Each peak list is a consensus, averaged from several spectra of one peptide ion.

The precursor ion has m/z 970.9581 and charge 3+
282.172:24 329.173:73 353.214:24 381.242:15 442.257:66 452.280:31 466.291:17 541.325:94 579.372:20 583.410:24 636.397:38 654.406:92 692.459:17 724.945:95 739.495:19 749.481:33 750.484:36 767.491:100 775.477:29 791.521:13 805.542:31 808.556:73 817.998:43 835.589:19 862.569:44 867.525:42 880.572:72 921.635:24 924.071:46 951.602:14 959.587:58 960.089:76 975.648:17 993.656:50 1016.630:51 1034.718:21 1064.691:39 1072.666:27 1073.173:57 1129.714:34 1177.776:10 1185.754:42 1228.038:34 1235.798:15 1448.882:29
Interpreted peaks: y5 at 583.41, y7 at 808.56, y8 at 921.64, y9 at 1034.72, y12 at 1448.88, y12++ at 724.95, y14++ at 818.00, y15++ at 867.53, y16++ at 924.07, y17++ at 959.59, y19++ at 1072.67, y21++ at 1185.75, b3 at 329.17, b4 at 442.26, b5 at 541.33, b6 at 654.41, b7 at 767.49, b8 at 880.57, b9 at 993.66, b10 at 1064.69, b11 at 1177.78, y7-NH3 at 791.52, b6-H2O at 636.40, b7-H2O at 749.48, b8-H2O at 862.57, b9-H2O at 975.65, a7 at 739.50, y17++ M+1 at 960.09, y19++ M+1 at 1073.17
Possible sequences:
1) TVQLVLLLLALVSVPWMLIPKPLLLK - 0.99
Modifications: none; Molecular formula: C144H248N30O30S; Cleavages seen: 15 of 25; Order not shown by the fragments: T1-Q3, S13-V14, P15-M17, P20-K21, P22-K26

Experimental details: Sample from Zea mays. Fragmentation: CID.